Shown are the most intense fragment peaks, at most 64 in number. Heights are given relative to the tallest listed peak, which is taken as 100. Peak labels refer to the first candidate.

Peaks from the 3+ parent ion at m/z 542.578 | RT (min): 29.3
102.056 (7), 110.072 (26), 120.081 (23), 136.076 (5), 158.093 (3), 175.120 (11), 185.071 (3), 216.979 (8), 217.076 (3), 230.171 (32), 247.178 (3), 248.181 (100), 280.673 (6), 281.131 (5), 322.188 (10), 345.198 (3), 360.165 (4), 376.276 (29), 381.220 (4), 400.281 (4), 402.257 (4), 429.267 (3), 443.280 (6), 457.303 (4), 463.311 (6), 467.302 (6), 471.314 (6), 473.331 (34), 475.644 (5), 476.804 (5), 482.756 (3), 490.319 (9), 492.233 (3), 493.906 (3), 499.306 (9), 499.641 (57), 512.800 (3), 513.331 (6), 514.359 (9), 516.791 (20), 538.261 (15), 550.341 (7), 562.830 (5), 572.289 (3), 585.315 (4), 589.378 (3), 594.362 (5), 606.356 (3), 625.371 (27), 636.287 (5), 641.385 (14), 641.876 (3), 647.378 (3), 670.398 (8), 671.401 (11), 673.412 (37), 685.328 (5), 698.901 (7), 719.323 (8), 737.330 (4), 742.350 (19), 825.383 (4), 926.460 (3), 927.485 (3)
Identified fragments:
175.120  y1 +R
322.188  y2 +F
538.261  y4 +SE
685.328  y5 +F
742.350  y6 +G
345.198  b1 +(tmt)-D
492.233  b2 +M(ox)
636.287  b4 +SG
737.330  b5 +T
158.093  y1-NH3
572.289  b4-CH4SO
719.323  b5-H2O
102.056  immonium E
120.081  immonium F
230.171  tag ion
Assignment: (tmt)-DM(ox)SGTM(ox)GFSEFR
Estimated probability: 99%
Calculated monoisotopic mass: 1624.7064 Da | Bonds covered: 9 of 11 | Source protein: Sorcin (Sri, A0ABK0LNI2) | Protein positions: 125-136 | Organism: Rattus norvegicus | Observed mass: 1624.712 Da | Order taken from the database: S3-G4, S9-E10

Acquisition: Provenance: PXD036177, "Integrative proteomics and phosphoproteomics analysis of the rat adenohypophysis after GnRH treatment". The sample under study is from Rattus norvegicus. Recorded for this sample: material: adenohypophysis; multiplexed conditions: negative control and GnRH (gonadorelin) treated. Protease used: trypsin. Fragmentation by HCD; spectra measured on Q Exactive HF.